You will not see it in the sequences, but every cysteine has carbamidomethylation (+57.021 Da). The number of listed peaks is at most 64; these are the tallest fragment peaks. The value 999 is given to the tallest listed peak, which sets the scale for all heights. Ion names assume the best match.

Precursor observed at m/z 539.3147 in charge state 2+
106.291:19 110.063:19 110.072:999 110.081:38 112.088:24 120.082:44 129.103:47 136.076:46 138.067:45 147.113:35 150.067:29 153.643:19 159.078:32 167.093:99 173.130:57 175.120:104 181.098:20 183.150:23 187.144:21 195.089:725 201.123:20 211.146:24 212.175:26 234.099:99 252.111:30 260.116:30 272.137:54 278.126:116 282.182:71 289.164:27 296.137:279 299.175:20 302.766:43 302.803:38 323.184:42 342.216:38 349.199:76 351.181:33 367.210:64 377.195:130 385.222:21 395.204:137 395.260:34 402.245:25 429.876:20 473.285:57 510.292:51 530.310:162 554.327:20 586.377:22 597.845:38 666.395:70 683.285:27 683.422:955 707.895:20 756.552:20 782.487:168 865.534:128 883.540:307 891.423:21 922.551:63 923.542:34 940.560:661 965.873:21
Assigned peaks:
110.07	Imm-H
112.09	Imm-R-17
159.08	int(GT)
167.09	a2
173.13	int(TV-28)
175.12	y1
183.15	int(PI-28)
195.09	b2
201.12	int(TV)
211.15	int(PI)
272.14	y2-17
278.13	b3-18
282.18	int(PIA)
289.16	y2
296.14	b3
299.18	int(AIN)
342.22	y6^2+
367.21	a4
377.20	b4-18
385.22	y3-17
395.20	b4
402.25	y3
473.29	y4
530.31	p-18^2+
666.40	y6-17
683.42	y6
782.49	y7
865.53	y8-18
883.54	y8
922.55	y9-18
923.54	y9-17
940.56	y9
Top candidate: HGTVPIAINR
ID confidence: very high
Chemical formula: C47H80N16O13
Matched intensity: 84%
Order taken from the database: P5-I6

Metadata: Organisms in this study: Mus musculus and Rattus norvegicus. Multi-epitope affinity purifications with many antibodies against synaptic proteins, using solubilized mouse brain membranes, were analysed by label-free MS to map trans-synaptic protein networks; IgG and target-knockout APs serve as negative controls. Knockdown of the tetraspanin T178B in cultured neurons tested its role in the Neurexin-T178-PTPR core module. Digestion: trypsin. Method used for fragmentation: HCD.